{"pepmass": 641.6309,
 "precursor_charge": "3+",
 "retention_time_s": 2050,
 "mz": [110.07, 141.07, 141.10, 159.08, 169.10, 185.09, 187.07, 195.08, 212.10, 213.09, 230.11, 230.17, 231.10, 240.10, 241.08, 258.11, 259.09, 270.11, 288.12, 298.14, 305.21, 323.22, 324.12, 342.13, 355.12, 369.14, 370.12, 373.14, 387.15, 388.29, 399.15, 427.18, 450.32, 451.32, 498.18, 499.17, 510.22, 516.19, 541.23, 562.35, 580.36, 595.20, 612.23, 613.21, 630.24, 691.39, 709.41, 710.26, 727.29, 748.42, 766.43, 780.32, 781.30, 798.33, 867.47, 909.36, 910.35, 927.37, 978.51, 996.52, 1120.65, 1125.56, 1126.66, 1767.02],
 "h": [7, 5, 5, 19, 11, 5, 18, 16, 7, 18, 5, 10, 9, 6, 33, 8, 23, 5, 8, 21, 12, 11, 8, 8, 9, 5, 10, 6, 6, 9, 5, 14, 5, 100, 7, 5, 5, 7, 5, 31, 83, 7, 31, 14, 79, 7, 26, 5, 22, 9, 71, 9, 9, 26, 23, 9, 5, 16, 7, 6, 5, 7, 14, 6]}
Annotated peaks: 451.32 [y1+ +K(+304.21)] | 580.36 [y2+ +E] | 709.41 [y3+ +E] | 766.43 [y4+ +G] | 867.47 [y5+ +T] | 996.52 [y6+ +E] | 1125.56 [y7+ +E] | 258.11 [b2+ +QE] | 387.15 [b3+ +E] | 516.19 [b4+ +E] | 630.24 [b5+ +N] | 727.29 [b6+ +P] | 798.33 [b7+ +A] | 927.37 [b8+ +E] | 562.35 [y2-H2O+] | 691.39 [y3-H2O+] | 748.42 [y4-H2O+] | 978.51 [y6-H2O+] | 240.10 [b2-H2O+] | 241.08 [b2-NH3+] | 369.14 [b3-H2O+] | 370.12 [b3-NH3+] | 498.18 [b4-H2O+] | 499.17 [b4-NH3+] | 612.23 [b5-H2O+] | 613.21 [b5-NH3+] | 710.26 [b6-NH3+] | 780.32 [b7-H2O+] | 781.30 [b7-NH3+] | 909.36 [b8-H2O+] | 910.35 [b8-NH3+] | 230.11 [a2+] | 141.07 [TG-H2O internal] | 141.10 [PA-CO internal] | 159.08 [TG internal] | 169.10 [PA internal] | 187.07 [GE internal] | 212.10 [NP internal] | 213.09 [ET-H2O internal] | 231.10 [ET internal] | 259.09 [EE internal] | 270.11 [ETG-H2O internal] | 288.12 [ETG internal] | 298.14 [PAE internal] | 355.12 [EEN-H2O internal] | 373.14 [EEN internal] | 427.18 [PAEE internal] | 305.21 [whole tag]
Possible peptides:
* QEEENPAEETGEEK(+304.21) - 99%
Formula: C72[13C]7H124N18[15N]2O35 | Mass error: -0.2 ppm | Bond coverage: 12 of 13 | From protein: Alpha-endosulfine (Ensa, P60841) | Taxon: Rattus norvegicus | Stretches of unproven order: Q1-E2

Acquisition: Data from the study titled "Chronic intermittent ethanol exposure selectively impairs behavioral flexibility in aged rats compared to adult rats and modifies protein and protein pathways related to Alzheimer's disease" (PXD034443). The sample is from Rattus norvegicus. Sample details: material: hippocampus; time: young adult (8 weeks old at start); tmt mix: ethanol gavage and water gavage rats; fraction: 8. The proteins underwent trypsin digestion. The data come from Q Exactive HF.